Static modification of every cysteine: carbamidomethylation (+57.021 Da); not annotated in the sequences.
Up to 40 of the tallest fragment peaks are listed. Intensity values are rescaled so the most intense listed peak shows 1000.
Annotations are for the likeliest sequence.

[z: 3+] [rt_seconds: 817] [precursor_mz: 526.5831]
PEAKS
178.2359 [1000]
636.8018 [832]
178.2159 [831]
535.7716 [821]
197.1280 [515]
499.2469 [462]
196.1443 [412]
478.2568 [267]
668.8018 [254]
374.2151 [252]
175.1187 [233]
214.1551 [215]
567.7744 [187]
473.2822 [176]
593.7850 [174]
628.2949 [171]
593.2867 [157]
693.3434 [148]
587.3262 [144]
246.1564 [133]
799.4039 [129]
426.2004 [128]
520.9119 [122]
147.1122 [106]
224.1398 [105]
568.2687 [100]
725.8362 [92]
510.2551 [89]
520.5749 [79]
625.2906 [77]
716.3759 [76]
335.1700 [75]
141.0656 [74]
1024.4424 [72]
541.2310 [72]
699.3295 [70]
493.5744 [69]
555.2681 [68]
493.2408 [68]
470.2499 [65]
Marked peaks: [(175.1187, "y1"), (246.1564, "y2"), (374.2151, "y3"), (473.2822, "y4"), (587.3262, "y5"), (716.3759, "y6"), (510.2551, "y8(2+)"), (567.7744, "y9(2+)"), (625.2906, "y10(2+)"), (668.8018, "y11(2+)"), (699.3295, "y6-NH3"), (799.4039, "y7-CH4SO"), (478.2568, "y8-CH4SO(2+)"), (535.7716, "y9-CH4SO(2+)"), (593.2867, "y10-CH4SO(2+)"), (636.8018, "y11-CH4SO(2+)"), (224.1398, "b2-H2O"), (426.2004, "b4-H2O"), (541.2310, "b5-H2O"), (214.1551, "a2"), (520.5749, "p-H2O(3+)"), (520.9119, "p-NH3(3+)"), (593.7850, "y10-CH4SO(2+)+i")]
Sequences that fit:
  QLSDDRM[Oxidation]ENVQAR | 99%
Modifications: oxidation on M7 | Chemical formula: C61H104N22O25S | Backbone bonds with an ion: 10 of 12 | Observed mass: 1576.727 Da | Peptide ends: one end was not made by the enzyme | Order not shown by the fragments: Q1-L2, R6-M7

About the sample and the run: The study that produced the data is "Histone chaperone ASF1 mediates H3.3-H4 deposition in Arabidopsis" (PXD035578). Sample species: Arabidopsis thaliana. Conditions of this sample: strain: Col-0; method: IP-MS, 140 min gradient, Orbitrap. Digestion: trypsin. The technique used to fragment the peptides was HCD.